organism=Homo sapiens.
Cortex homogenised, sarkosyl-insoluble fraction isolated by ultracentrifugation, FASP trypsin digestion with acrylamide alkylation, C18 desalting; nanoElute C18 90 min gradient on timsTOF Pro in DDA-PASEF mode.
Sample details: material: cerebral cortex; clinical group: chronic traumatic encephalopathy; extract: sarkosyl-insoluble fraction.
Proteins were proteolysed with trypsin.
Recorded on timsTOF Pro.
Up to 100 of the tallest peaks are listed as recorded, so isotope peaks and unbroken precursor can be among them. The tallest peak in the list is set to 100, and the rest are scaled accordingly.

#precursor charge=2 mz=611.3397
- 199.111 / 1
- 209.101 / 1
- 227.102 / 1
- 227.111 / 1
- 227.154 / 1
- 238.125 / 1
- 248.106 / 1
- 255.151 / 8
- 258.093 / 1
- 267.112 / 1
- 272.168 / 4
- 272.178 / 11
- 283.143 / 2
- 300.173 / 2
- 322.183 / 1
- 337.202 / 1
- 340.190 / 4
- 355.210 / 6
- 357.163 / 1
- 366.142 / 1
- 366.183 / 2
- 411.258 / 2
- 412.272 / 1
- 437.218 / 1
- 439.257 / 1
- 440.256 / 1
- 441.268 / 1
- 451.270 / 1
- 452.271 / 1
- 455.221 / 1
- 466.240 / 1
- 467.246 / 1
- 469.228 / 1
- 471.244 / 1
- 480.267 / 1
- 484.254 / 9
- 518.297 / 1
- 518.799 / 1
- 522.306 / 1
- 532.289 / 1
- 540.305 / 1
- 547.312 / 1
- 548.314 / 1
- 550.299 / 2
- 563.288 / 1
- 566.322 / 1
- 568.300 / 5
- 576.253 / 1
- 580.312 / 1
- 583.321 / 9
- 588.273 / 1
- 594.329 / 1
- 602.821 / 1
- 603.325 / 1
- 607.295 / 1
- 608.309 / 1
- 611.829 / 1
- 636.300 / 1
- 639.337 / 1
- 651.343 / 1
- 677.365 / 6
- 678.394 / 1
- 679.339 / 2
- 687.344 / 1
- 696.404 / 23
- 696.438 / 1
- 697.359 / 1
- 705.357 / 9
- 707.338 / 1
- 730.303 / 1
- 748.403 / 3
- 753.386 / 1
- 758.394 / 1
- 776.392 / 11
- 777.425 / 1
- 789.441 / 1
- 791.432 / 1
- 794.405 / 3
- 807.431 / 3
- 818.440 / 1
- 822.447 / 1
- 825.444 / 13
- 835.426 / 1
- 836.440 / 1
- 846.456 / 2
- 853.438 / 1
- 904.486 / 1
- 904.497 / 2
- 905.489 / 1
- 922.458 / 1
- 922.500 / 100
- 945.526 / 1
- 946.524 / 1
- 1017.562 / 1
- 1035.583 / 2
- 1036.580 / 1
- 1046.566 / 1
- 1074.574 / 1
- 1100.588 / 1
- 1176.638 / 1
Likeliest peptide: WLPELVEHAK (prob. 99%)
Monoisotopic mass: 1220.6554 Da; Error: +7.8 ppm; Bonds covered: 7 of 9; From protein: Methylmalonate-semialdehyde/malonate-semialdehyde dehydrogenase [acylating], mitochondrial (ALDH6A1, Q02252); Residues whose order the peaks leave open: H8-K10
Ions assigned: 227.102 [PE internal] | 267.112 [EH internal] | 272.178 [a2] | 300.173 [b2] | 340.190 [y6-NH3++] | 355.210 [y3] | 437.218 [VEHA internal] | 439.257 [PELV internal] | 440.256 [PELV internal M+1] | 466.240 [y4-H2O] | 471.244 [ELVE internal] | 484.254 [y4] | 518.297 [y9++] | 518.799 [y9++ M+1] | 568.300 [PELVE internal] | 583.321 [y5] | 602.821 [precursor-NH3++] | 603.325 [precursor-NH3++ M+1] | 678.394 [y6-H2O] | 696.404 [y6] | 705.357 [PELVEH internal] | 807.431 [y7-H2O] | 825.444 [y7] | 904.486 [y8-H2O] | 905.489 [y8-H2O M+1] | 922.500 [y8] | 1017.562 [y9-H2O] | 1035.583 [y9] | 1036.580 [y9 M+1]